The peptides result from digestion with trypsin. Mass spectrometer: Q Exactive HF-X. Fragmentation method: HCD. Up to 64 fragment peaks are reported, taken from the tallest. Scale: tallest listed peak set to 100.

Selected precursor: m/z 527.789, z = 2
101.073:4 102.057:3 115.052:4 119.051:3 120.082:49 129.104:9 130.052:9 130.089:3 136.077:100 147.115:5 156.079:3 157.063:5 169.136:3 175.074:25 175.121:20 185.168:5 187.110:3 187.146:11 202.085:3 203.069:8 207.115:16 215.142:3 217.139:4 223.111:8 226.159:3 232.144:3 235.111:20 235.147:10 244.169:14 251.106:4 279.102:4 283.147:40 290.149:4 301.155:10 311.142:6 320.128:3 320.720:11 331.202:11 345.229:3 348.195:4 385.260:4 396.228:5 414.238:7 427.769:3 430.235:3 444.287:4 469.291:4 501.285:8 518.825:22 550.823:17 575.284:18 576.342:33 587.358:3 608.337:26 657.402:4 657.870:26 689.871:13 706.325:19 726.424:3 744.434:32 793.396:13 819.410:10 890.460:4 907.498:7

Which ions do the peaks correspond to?
147.115  y1 +K
244.169  y2 +P
331.202  y3 +S
444.287  y4 +L
657.402  y6 +NV
744.434  y7 +S
907.498  y8 +Y
311.142  b2 +FY
129.104  y1-18
130.089  y1-17
226.159  y2-18
726.424  y7-18
793.396  b7-18
890.460  b8-18
283.147  a2
301.155  internal SNV
414.238  internal SNVL
120.082  immonium F
136.077  immonium Y

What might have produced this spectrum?
1. FYSNVLSPK [99%]

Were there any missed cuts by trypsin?
Missed cleavages: none.

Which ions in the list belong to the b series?
b2.

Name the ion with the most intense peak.
The identity of the m/z 136.077 peak is immonium Y: the immonium ion of tyrosine.